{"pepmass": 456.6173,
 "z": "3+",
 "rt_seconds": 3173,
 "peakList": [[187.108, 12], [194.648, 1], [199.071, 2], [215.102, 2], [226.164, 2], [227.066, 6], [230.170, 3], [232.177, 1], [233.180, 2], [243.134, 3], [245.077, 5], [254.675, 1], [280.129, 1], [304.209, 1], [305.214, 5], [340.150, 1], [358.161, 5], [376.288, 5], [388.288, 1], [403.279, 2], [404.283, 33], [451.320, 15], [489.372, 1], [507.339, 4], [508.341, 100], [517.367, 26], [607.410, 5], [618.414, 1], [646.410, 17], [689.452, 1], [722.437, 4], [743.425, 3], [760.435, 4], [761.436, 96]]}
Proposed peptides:
- [TMTpro]-VLEDVGK[TMTpro] (prob. 0.99)
Matched intensity: 94%
Cleavages seen: 6 of 6
Source protein: Protein kinase C and casein kinase substrate in neurons protein 1 (Pacsin1, Q61644)
Location: 209-215
Taxon: Mus musculus
Precursor neutral mass: 1366.830 Da
Residues whose order the peaks leave open: none
Annotated peaks: {"int. DV-CO": 187.108, "int. DV": 215.102, "y1++": 226.164, "int. ED-H2O": 227.066, "int. LE": 243.134, "int. ED": 245.077, "y2++": 254.675, "y3++": 304.209, "intact tag": 305.214, "int. LED-H2O": 340.150, "int. LED": 358.161, "a1+": 376.288, "b1+": 404.283, "y1+": 451.320, "a2+": 489.372, "y2+": 508.341, "b2+": 517.367, "y3+": 607.410, "a3+": 618.414, "b3+": 646.410, "y4+": 722.437, "b4-H2O+": 743.425, "b4+": 761.436}

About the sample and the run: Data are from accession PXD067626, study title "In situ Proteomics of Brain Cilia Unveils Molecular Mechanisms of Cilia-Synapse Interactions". The sample derives from Mus musculus. The sample: extract: streptavidin-enriched biotinylated proteins; fraction: fraction 5. The enzyme used for digestion was trypsin. Peptide fragmentation: HCD.